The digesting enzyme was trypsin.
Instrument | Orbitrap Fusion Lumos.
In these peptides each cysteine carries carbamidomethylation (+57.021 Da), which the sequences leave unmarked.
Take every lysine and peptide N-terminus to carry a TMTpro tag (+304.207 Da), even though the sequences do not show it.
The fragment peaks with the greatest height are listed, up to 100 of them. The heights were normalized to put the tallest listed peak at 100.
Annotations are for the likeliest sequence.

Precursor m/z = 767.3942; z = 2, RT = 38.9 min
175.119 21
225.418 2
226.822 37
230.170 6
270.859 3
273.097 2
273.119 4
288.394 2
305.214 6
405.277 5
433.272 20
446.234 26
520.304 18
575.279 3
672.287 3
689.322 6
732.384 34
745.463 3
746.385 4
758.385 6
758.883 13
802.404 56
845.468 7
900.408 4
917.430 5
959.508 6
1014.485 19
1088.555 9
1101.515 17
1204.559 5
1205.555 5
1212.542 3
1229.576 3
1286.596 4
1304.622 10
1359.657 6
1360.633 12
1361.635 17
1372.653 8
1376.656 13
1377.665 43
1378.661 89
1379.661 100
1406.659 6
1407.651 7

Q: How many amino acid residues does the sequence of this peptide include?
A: Length: 11 residues.

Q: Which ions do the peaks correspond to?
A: 175.12 is y(1) +R, 446.23 is y(4) +GVD, 575.28 is y(5) +Q[+0.9840], 689.32 is y(6) +N, 802.40 is y(7) +I, 917.43 is y(8) +D, 1014.49 is y(9) +P, 1101.52 is y(10) +S, 433.27 is b(1) +Q, 520.30 is b(2) +S, 732.38 is b(4) +PD, 845.47 is b(5) +I, 959.51 is b(6) +N, 1088.56 is b(7) +Q[+0.9840], 1359.66 is b(10) +GVD, 273.12 is y(2)-NH3, 672.29 is y(6)-NH3, 900.41 is y(8)-NH3, 405.28 is a(1), 758.39 is precursor-H2O²⁺, 758.88 is precursor-NH3²⁺, 305.21 is intact tag

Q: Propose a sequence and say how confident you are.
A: QSPDINQ[+0.9840]GVDR
Confidence in the match: 99%
Runners-up: nothing close

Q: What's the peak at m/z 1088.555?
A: m/z 1088.555 is identified as b(7), representing the first 7 residues (QSPDINQ), charge 1+.